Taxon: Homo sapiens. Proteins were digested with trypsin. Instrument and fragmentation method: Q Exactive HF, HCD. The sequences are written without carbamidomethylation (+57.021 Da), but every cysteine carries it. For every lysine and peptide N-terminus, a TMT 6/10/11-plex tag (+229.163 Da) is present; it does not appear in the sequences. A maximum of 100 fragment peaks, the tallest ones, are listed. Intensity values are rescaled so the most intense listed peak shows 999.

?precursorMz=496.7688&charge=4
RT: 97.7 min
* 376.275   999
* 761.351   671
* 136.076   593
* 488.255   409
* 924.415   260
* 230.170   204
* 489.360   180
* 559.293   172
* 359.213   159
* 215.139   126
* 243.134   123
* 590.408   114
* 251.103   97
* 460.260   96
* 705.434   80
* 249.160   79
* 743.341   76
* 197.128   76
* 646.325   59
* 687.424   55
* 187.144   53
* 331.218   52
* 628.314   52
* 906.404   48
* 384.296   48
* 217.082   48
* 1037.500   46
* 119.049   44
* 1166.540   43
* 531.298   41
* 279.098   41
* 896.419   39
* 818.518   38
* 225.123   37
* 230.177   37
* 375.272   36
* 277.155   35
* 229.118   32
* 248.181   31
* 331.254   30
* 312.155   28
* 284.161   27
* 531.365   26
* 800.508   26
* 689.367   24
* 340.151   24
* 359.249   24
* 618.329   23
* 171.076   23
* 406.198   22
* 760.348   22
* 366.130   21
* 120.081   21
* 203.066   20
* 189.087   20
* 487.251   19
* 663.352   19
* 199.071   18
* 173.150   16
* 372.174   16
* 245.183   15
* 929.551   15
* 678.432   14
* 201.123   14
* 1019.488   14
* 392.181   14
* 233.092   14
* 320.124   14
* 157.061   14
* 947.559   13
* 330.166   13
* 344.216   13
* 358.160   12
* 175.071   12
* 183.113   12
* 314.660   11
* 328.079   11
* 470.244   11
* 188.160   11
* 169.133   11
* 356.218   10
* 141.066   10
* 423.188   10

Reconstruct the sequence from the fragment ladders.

A precursor at m/z 496.7688 with charge 4+ means a neutral mass of 1983.046 Da.

With water plus a proton (19.018) as the starting point, the y ladder from the C-terminus reads:
y1 376.275: +357.257 = K(+229.16)
y2 489.360: +113.085 = L/I
y3 590.408: +101.048 = T
y4 705.434: +115.026 = D
y5 818.518: +113.084 = L/I
y6 947.559: +129.041 = E
Last y -> MH+ (whole peptide): 1036.49 = residues not identified by this step

b ladder as read from the N-terminus, with a proton (1.007) as the base:
b1 359.213: +358.206 = E with the terminal +229.16
b2 488.255: +129.042 = E
b3 559.293: +71.038 = A
b4 646.325: +87.032 = S
b5 761.351: +115.026 = D
b6 924.415: +163.064 = Y
b7 1037.500: +113.085 = L/I
b8 1166.540: +129.040 = E

The peptide assignment is EEASDYLELDTIK, for which the calculated mass is 1983.045 Da. The masses do not tell L from I, so that choice is not read from the ladders.

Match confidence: 99%
Fragment ions: 376.275 is y1, 489.360 is y2, 245.183 is y2++, 590.408 is y3, 705.434 is y4, 818.518 is y5, 947.559 is y6, 359.213 is b1, 488.255 is b2, 559.293 is b3, 646.325 is b4, 761.351 is b5, 924.415 is b6, 1037.500 is b7, 1166.540 is b8, 359.249 is y1-NH3, 687.424 is y4-H2O, 344.216 is y4-H2O++, 800.508 is y5-H2O, 929.551 is y6-H2O, 470.244 is b2-H2O, 628.314 is b4-H2O, 743.341 is b5-H2O, 906.404 is b6-H2O, 1019.488 is b7-H2O, 331.218 is a1, 460.260 is a2, 531.298 is a3, 618.329 is a4, 896.419 is a6, 175.071 is internal SD-CO, 187.144 is internal TI-CO, 189.087 is internal DT-CO, 197.128 is internal TI-H2O, 199.071 is internal DT-H2O, 201.123 is internal LD-CO, 203.066 is internal SD, 215.139 is internal TI, 217.082 is internal DT, 225.123 is internal LE-H2O, 229.118 is internal LD, 243.134 is internal LE, 249.160 is internal YL-CO, 251.103 is internal DY-CO, 277.155 is internal YL, 279.098 is internal DY, 312.155 is internal LDT-H2O, 330.166 is internal LDT, 340.151 is internal ELD-H2O, 356.218 is internal LEL, 358.160 is internal ELD, 366.130 is internal SDY, 392.181 is internal DYL, 406.198 is internal YLE, 136.076 is Imm-Y, 230.170 is tag ion